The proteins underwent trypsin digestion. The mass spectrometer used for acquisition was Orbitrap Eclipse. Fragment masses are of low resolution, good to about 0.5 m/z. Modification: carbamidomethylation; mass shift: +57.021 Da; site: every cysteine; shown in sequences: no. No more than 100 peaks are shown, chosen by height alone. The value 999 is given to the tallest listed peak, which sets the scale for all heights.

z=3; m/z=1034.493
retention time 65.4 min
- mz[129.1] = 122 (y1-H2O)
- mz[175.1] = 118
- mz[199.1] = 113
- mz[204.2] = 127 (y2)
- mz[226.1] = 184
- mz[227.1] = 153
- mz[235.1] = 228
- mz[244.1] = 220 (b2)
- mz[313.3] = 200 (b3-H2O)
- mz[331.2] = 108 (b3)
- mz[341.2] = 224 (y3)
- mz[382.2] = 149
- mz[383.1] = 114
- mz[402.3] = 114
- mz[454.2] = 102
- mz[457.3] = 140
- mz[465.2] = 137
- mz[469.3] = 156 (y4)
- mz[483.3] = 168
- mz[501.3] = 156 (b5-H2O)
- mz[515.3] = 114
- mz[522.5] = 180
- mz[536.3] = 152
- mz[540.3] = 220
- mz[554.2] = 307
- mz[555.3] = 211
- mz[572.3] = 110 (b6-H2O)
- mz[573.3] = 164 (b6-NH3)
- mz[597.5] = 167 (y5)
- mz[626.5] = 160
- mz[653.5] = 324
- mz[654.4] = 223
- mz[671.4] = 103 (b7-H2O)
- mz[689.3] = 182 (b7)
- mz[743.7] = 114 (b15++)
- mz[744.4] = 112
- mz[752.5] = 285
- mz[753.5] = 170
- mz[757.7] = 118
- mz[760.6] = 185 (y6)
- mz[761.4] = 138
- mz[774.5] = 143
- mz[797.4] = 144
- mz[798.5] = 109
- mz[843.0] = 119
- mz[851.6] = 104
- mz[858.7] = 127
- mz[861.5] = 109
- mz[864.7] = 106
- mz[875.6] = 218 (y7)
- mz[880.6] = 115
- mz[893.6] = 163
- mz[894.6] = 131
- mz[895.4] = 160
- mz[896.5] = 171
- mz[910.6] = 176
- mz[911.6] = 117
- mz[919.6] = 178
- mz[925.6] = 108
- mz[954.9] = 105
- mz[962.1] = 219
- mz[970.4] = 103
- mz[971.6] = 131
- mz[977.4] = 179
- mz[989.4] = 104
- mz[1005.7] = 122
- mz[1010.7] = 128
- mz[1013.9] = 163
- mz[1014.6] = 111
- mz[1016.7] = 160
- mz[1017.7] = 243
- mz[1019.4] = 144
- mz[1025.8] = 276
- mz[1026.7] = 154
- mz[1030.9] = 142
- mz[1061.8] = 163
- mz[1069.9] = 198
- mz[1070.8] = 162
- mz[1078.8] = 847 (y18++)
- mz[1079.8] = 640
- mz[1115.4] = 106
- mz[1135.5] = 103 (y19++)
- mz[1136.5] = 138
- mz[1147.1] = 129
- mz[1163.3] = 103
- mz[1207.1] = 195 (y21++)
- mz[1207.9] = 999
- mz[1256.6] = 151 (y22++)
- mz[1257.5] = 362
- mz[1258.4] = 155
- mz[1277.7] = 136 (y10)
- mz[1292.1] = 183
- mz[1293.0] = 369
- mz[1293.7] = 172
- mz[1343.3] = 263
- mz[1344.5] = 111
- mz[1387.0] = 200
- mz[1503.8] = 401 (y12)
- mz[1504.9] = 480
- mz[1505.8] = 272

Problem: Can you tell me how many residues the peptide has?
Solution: 28 residues.

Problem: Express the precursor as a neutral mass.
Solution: 3100.457 Da, calculated as (m/z − 1.00728) × 3.

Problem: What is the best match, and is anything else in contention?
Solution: ENSSTAVGSIPHFSALPESEWDYKQHGK
Assignment confidence: 99%

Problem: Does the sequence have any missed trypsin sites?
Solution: After K24; 1 in total.

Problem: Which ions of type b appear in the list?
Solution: b2, b3, b7 and b15.

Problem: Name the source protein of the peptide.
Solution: Alpha-carbonic anhydrase domain-containing protein (TGME49_297070, S8FBC4), residues 101 to 128.

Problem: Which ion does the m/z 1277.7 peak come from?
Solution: m/z 1277.7 is assigned as y10, that is, the last 10 residues (SEWDYKQHGK), charge 1+.